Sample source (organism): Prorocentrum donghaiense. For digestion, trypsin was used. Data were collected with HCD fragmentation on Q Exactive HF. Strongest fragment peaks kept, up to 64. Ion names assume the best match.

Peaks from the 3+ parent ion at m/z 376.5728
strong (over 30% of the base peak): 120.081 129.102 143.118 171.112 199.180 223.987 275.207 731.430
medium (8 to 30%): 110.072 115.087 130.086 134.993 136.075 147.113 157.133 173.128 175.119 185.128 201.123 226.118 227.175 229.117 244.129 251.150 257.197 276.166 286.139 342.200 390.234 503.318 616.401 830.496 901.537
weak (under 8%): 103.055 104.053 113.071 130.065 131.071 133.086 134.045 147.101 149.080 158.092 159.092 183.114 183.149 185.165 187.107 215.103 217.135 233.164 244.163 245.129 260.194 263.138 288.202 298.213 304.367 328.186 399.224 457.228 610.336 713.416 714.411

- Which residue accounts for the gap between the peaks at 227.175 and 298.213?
  The residue matching the gap of 71.038 is alanine (A), residue mass 71.037.

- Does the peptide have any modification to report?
  None.

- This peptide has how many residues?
  It has 10 residues.

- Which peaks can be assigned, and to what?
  {"129.10": "y1-H2O+", "130.09": "y1-NH3+", "147.11": "y1+", "187.11": "y3-NH3++", "199.18": "a2+", "227.18": "b2+", "257.20": "y2-H2O+", "275.21": "y2+", "286.14": "int AVD", "298.21": "b3+", "328.19": "int VDL", "342.20": "int DLL", "390.23": "y3+", "399.22": "int IAVD", "457.23": "int DLLD", "503.32": "y4+", "616.40": "y5+", "713.42": "y6-H2O+", "731.43": "y6+", "830.50": "y7+", "901.54": "y8+"}

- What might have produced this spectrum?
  {"IIAVDLLDKK": "99%"}

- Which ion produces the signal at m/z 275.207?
  The m/z 275.207 peak is y2+, meaning the last 2 residues (KK), charge 1+.